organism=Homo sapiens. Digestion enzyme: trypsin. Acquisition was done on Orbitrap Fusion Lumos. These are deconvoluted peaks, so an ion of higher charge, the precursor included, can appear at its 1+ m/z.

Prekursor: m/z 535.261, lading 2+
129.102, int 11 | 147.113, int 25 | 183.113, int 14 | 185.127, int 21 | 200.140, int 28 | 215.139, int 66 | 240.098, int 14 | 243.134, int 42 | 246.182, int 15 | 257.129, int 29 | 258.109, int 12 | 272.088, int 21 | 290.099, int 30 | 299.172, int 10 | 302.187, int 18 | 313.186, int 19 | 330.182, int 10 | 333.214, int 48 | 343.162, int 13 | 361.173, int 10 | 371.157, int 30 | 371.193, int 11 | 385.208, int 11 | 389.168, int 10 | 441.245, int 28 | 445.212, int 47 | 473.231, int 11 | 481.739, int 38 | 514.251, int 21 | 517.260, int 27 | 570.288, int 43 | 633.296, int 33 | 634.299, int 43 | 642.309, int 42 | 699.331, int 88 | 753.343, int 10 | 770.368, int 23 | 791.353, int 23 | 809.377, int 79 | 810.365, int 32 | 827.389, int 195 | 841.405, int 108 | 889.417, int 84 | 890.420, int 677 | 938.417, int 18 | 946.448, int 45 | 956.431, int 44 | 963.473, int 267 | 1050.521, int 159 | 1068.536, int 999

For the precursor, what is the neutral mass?
Neutral mass: 1068.507 Da; formula: (m/z − 1.00728) × 2.

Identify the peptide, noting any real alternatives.
LEQEEQQR[Label:13C(6)15N(4)], secure, 99%

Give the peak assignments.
{"185.13": "y1", "215.14": "a2", "243.13": "b2", "313.19": "y2", "371.19": "b3", "441.25": "y3", "570.29": "y4", "699.33": "y5", "809.38": "y6-H2O", "810.37": "y6-NH3", "827.39": "y6", "938.42": "y7-H2O", "956.43": "y7"}

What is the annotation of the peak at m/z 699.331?
Identity of m/z 699.331: y5 - the last 5 residues (EEQQR), charge 1+.